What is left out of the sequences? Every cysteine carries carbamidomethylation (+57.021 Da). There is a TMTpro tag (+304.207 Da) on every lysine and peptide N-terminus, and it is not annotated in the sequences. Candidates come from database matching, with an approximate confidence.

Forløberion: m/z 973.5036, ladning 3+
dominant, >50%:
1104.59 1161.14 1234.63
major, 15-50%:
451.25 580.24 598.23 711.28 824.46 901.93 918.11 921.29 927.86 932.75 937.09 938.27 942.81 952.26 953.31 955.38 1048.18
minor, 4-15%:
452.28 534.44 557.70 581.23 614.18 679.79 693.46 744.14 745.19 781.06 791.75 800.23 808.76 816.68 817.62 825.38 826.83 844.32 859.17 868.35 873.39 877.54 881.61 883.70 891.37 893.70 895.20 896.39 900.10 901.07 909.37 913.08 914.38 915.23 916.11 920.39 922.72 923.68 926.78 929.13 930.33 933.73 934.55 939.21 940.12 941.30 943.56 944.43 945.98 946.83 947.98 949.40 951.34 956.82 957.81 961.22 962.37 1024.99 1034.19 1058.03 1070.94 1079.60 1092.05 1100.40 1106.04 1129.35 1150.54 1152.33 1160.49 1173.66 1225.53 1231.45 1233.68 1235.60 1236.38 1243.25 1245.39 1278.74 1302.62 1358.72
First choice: HGETSASASLLEEADYELLM[Oxidation]K (almost certain, 99%)
Modified residues: oxidation on M20
Chemical formula: C114[13C]14H206N26[15N]4O44S
Calculated mass: 2917.4876 Da
Share of listed intensity explained: 42%
Cleavages seen: 9 of 20
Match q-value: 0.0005
Protein match: Titin (TTN, Q8WZ42)
Protein's organism: Homo sapiens
Neutral mass: 2917.489 Da
Order taken from the database: H1-L11, Y16-E17
Annotation:
ion	m/z
b19++	1161.14
b20++	1234.63
b18++	1104.59
b17++	1048.18
y2	598.23
y1	451.25
b15++	901.93
y3 or b4-H2O	711.28
y4	824.46
y2-H2O	580.24
b13++	808.76
b14++	844.32
b12++	744.14
b11++	679.79
y4 13C	825.38
y1 13C	452.28
y7	1231.45
b11	1358.72
y8	1302.62

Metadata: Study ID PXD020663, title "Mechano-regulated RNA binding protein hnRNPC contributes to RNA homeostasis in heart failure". The sample comes from Homo sapiens. Peptides were generated by digestion with trypsin. MS2 spectra: CID, acquired on Orbitrap Fusion Lumos. Fragments were measured at unit resolution, so match them within 0.5 m/z.